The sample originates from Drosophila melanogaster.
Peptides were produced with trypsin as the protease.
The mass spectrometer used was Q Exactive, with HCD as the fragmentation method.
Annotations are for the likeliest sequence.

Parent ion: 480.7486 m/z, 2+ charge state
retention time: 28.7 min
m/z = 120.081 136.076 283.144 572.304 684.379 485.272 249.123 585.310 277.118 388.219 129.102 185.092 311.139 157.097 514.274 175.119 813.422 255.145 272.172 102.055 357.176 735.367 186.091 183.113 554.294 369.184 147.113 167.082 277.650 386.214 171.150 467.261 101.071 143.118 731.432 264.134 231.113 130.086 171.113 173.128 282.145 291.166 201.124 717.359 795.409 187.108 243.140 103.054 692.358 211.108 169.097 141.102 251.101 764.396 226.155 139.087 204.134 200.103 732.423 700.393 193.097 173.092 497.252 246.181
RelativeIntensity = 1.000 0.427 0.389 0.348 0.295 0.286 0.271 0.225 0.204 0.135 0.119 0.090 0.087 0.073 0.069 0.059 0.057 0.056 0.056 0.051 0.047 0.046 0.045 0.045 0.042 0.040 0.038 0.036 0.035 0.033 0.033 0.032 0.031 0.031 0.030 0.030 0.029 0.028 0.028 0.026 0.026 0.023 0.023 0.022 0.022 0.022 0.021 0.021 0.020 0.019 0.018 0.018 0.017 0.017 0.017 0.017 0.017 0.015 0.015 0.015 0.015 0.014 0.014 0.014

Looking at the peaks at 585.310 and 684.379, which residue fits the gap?
The difference is 99.069, which corresponds to valine (V), residue mass 99.068.

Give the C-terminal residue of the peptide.
That is arginine (R).

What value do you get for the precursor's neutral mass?
959.483 Da, found by subtracting 1.00728 from the m/z and multiplying the difference by 2.

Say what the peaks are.
101.071 (Imm-Q) | 102.055 (Imm-E) | 120.081 (Imm-F) | 143.118 (int(VA-CO)) | 171.113 (int(VA)) | 175.119 (y1) | 200.103 (int(AQ)) | 249.123 (a2) | 255.145 (y2-NH3) | 272.172 (y2) | 277.118 (b2) | 369.184 (y3-NH3) | 386.214 (y3) | 497.252 (y4-NH3) | 514.274 (y4) | 585.310 (y5) | 684.379 (y6) | 795.409 (y7-H2O) | 813.422 (y7)

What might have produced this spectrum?
FEVAQNPR, 99%

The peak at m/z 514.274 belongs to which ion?
At m/z 514.274: y4, corresponding to the last 4 residues (QNPR), charge 1+.